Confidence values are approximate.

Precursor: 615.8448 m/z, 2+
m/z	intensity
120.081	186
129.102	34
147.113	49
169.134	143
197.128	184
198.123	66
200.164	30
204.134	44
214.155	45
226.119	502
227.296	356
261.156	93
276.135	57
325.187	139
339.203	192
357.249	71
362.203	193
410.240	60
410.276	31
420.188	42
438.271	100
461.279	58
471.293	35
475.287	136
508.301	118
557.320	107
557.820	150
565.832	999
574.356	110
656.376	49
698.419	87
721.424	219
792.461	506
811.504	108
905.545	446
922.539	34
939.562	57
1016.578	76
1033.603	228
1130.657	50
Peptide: SGFQINLNPLK (0.90)
Precursor mass error: -1.4 ppm
Backbone bonds with an ion: 6 of 10
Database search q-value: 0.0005
Species: Homo sapiens
Residues the ladder does not order: S1-F3, N6-L7, P9-L10
Assigned peaks:
m/z 120.081: imm. F
m/z 811.504: y7+
m/z 698.419: y6+
m/z 357.249: y3+
m/z 939.562: y8+
m/z 147.113: y1+
m/z 420.188: b4+
m/z 471.293: y4+
m/z 129.102: y1-H2O+
m/z 922.539: y8-NH3+

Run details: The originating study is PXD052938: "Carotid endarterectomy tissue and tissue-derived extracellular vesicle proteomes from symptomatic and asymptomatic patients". This sample is of Homo sapiens origin. Peptides were generated by digestion with trypsin. MS/MS on Orbitrap Exploris 480, fragmentation by HCD.